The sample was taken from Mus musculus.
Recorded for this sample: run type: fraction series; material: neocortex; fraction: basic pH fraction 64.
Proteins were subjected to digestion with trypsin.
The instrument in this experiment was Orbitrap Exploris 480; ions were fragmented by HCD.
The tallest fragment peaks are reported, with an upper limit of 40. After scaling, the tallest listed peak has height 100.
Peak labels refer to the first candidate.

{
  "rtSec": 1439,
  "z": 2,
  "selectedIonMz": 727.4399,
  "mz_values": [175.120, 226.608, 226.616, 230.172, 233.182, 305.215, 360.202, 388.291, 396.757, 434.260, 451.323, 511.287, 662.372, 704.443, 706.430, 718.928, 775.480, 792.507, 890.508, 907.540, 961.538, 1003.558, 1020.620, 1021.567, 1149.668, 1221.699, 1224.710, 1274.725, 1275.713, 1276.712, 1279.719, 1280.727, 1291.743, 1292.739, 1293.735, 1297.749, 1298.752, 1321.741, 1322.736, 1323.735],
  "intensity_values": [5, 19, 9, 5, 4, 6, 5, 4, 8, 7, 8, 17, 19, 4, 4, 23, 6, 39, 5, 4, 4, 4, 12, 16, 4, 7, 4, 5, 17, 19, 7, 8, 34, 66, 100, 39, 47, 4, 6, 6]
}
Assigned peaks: 451.32 y1 | 792.51 y4 | 396.76 y4²⁺ | 907.54 y5 | 1020.62 y6 | 434.26 b1 | 662.37 b3 | 1003.56 b6 | 704.44 y3-NH3 | 775.48 y4-NH3 | 890.51 y5-NH3 | 718.93 precursor-NH3²⁺ | 305.22 tag ion
Sequence: [TMTpro]-ELDANRK[TMTpro], 98%
Elemental formula: C50[13C]14H110N14[15N]4O19; Mass error: +7.3 ppm; Explained intensity: 24%; Bonds covered: 4 of 6; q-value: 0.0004; From protein: Spectrin beta chain (Sptbn4, Q8VIE5); Protein's organism: Mus musculus